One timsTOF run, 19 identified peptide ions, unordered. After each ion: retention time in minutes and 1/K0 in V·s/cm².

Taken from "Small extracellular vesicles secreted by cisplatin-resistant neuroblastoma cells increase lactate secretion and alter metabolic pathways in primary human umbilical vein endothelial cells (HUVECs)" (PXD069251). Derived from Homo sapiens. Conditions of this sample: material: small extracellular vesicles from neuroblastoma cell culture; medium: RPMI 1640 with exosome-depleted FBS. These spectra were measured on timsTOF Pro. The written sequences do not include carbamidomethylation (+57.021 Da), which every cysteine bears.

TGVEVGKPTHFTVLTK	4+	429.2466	22.5	0.805
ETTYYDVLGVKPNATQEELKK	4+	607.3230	29.4	0.885
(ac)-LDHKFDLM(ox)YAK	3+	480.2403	25.5	0.782
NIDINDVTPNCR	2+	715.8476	25.3	0.951
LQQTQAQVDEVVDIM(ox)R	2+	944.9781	30.0	1.106
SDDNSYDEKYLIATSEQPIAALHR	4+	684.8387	36.7	0.896
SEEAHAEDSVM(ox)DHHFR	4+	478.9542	10.9	0.751
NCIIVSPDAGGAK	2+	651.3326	20.9	0.923
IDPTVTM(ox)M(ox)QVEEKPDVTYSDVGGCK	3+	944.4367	27.0	1.000
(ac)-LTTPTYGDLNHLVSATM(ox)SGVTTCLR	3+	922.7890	46.7	1.007
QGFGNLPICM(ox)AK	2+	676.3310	30.3	0.944
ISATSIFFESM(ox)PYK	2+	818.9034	41.2	1.032
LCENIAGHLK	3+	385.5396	16.5	0.716
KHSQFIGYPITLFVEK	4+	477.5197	40.6	0.798
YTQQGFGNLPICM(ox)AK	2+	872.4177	31.9	1.069
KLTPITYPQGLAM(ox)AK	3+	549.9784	27.4	0.802
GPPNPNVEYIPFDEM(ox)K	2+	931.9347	34.8	1.105
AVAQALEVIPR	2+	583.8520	32.4	0.932
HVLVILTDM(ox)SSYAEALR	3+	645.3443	38.1	0.912